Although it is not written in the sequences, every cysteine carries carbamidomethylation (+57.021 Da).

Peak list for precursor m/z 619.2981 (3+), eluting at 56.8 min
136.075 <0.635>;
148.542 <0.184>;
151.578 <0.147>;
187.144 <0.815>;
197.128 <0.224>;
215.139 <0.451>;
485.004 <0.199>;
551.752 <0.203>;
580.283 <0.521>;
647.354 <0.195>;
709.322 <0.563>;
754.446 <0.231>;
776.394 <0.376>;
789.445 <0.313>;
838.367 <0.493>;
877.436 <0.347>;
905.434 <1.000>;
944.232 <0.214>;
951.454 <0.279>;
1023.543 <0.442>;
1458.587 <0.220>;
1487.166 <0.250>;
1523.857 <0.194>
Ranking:
#1 VVREYEELEENYQR (90%)
Molecular formula: C80H122N22O29
Calculated monoisotopic mass: 1854.8748 Da
Cleavages seen: 6 of 13
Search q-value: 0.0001
Source protein: Pyruvate carboxylase (PC, A0A671YZ76)
Measured neutral mass: 1854.872 Da
Assigned peaks:
y4	580.283
y5	709.322
y6	838.367
y7	951.454
b5	647.354
b6	776.394
b7	905.434
a7	877.436
imm(Y)	136.075

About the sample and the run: organism=Sparus aurata. Recorded for this sample: material: liver; trial: hypoxia; time: 48 h. Enzyme: trypsin. Data were collected on Q Exactive.